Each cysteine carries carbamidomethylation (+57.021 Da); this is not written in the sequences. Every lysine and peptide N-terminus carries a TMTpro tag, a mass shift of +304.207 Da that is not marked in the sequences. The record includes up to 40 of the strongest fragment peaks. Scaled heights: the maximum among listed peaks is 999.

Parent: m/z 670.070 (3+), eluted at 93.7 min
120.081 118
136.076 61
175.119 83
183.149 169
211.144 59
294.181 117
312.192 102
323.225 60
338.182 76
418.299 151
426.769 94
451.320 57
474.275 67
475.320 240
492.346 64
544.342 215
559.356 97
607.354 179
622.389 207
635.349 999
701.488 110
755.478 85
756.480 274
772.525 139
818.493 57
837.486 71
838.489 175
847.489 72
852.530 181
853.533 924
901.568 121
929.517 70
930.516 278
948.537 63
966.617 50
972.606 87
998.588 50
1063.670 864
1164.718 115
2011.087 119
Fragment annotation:
175.12 → y1
559.36 → y5
755.48 → y7
852.53 → y8
426.77 → y8(2+)
418.30 → b1
475.32 → b2
635.35 → b3
607.35 → a3
294.18 → internal PPV
312.19 → internal PLT
Plausible peptides:
* IGCPLTPLPPVSIAIR [90%]
Mods: only the fixed ones; Molecular formula: C86[13C]7H159N21[15N]2O23S; Theoretical neutral mass: 2007.1875 Da; Explained intensity: 33%; Backbone bonds with an ion: 7 of 15; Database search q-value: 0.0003; Observed mass: 2007.188 Da; Order not shown by the fragments: P4-L8, P10-V11, S12-I15

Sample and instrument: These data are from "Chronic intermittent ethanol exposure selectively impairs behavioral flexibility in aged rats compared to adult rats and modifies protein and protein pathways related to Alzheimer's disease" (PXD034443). Source species: Rattus norvegicus. Protease for the digest: trypsin. Instrument | Q Exactive HF.